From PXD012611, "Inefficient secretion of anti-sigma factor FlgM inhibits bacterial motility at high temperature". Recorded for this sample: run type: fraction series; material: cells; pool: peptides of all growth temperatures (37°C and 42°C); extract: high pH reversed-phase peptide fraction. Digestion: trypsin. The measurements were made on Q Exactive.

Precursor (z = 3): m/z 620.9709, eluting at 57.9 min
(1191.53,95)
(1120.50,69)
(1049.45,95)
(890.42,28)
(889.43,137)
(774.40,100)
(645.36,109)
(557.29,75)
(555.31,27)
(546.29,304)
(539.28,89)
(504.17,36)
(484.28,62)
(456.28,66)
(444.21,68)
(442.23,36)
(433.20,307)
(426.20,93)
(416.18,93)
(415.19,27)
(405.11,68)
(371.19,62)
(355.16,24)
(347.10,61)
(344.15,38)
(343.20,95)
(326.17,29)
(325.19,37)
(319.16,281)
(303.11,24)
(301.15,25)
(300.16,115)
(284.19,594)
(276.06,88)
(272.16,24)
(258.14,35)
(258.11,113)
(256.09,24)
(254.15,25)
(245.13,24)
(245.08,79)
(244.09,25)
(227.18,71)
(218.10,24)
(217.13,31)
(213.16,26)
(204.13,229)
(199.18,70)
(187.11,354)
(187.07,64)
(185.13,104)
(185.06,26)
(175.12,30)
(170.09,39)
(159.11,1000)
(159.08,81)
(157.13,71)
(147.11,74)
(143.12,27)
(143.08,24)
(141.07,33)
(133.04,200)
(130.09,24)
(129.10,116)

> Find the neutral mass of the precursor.
It is 1859.891 Da, since (m/z − 1.00728) × 3 gives that value.

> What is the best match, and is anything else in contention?
SVAN(+0.98)AIIAAC(+57.02)DEVLNN(+0.98)GK (confidence 0.98)

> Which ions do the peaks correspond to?
y1-H2O 129.10
y1-NH3 130.09
immonium C(cam) 133.04
AA internal 143.08
y1 147.11
AI-CO internal 157.13
AN(+0.98)-CO internal 159.08
a2 159.11
AI internal 185.13
AN(+0.98) internal 187.07
b2 187.11
II-CO internal 199.18
y2 204.13
VL internal 213.16
II internal 227.18
DE internal 245.08
AN(+0.98)A internal 258.11
b3 258.14
C(+57.02)D internal 276.06
N(+0.98)AI internal 300.16
y3-H2O 301.15
AAC(+57.02) internal 303.11
y3 319.16
DEV internal 344.15
AC(+57.02)D internal 347.10
b4-H2O 355.16
AN(+0.98)AI internal 371.19
C(+57.02)DE internal 405.11
y4-H2O 415.19
y4-NH3 416.18
b5-H2O 426.20
y4 433.20
VLNN(+0.98) internal 442.23
b5 444.21
C(+57.02)DEV internal 504.17
b6-H2O 539.28
y5 546.29
b6 557.29
y6 645.36
y7 774.40
y8 889.43
y9 1049.45
y11 1191.53

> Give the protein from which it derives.
Aspartate ammonia-lyase (aspA, Q8XDS0), residues 71 to 88.

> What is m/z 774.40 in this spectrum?
That's y7 at m/z 774.40, in other words the last 7 residues (EVLNNGK), charge 1+.

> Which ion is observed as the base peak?
The peak at m/z 159.11 is the ion a2, which here means the first 2 residues (SV), charge 1+, minus CO.

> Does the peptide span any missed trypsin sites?
Zero.